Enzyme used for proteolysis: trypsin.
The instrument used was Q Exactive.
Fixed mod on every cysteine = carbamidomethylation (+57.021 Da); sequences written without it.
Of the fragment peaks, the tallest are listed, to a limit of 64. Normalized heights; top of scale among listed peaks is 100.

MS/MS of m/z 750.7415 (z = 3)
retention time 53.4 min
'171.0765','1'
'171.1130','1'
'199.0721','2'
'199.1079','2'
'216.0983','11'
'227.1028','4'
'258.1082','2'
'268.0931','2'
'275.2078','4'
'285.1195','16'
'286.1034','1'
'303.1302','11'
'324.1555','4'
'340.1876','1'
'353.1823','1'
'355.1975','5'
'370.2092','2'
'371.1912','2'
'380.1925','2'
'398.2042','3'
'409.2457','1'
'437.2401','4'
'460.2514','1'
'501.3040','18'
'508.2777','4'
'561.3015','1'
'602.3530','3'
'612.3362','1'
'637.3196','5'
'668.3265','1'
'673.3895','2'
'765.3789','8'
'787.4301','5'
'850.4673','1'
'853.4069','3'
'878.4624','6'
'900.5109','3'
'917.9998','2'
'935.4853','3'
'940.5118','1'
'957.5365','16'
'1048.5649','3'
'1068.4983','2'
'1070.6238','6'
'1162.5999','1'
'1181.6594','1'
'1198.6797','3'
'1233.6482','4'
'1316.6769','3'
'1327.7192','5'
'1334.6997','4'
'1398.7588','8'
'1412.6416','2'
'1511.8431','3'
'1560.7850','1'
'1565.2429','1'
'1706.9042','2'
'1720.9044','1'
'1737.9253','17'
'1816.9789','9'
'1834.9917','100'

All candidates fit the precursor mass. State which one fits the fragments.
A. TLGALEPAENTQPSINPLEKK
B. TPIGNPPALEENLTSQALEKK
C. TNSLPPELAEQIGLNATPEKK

TNSLPPELAEQIGLNATPEKK, labeled C.

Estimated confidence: 99%
Fragment matches:
171.11	internal IG
199.07	b2-NH3+
199.11	internal TP
216.10	b2+
227.10	internal PE
258.11	internal EQ
275.21	y2+
285.12	b3-H2O+
286.10	b3-NH3+
303.13	b3+
324.16	internal PPE
340.19	internal PEL
353.18	internal EQI-H2O
355.20	internal PEK
371.19	internal EQI
398.20	b4-H2O+
437.24	internal LPPE
501.30	y4+
508.28	internal PPELA
602.35	y5+
637.32	internal PPELAE
668.33	internal PELAEQ
673.39	y6+
787.43	y7+
900.51	y8+
918.00	y17++
940.51	y9-NH3+
957.54	y9+
1070.62	y10+
1181.66	y11-NH3+
1198.68	y11+
1327.72	y12+
1398.76	y13+
1511.84	y14+
1560.79	b15-NH3+
1720.90	y16-NH3+
1737.93	y16+
1816.98	y17-H2O+
1834.99	y17+